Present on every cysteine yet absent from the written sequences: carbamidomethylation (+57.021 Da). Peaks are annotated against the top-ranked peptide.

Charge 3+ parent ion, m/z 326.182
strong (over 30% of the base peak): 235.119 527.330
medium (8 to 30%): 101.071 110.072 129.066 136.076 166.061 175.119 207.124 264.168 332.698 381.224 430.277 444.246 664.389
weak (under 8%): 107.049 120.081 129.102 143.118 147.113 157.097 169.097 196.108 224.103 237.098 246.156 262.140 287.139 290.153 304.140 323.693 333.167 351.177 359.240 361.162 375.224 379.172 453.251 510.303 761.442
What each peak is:
ion	m/z
y1 +R	175.119
y2 +A	246.156
y3 +I	359.240
y4 +A	430.277
y5 +P	527.330
y5^2	264.168
y6 +H	664.389
y6^2	332.698
y7 +P	761.442
y7^2	381.224
y9^2 +GS	453.251
b2 +AG	129.066
y5-NH3	510.303
y9-H2O^2	444.246
a2	101.071
internal-PA	169.097
internal-PH-CO	207.124
internal-PH	235.119
internal-GSPH	379.172
Imm-H	110.072
Leading candidate: AGSPHPAIAR
Match probability: 0.99
Also possible: none in contention
Modifications: none
Chemical formula: C42H69N15O12
Explained intensity: 75%
Bond coverage: 9 of 9
Observed mass: 975.524 Da

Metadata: In terms of species, the sample is from Homo sapiens. MS/MS fragmentation: HCD.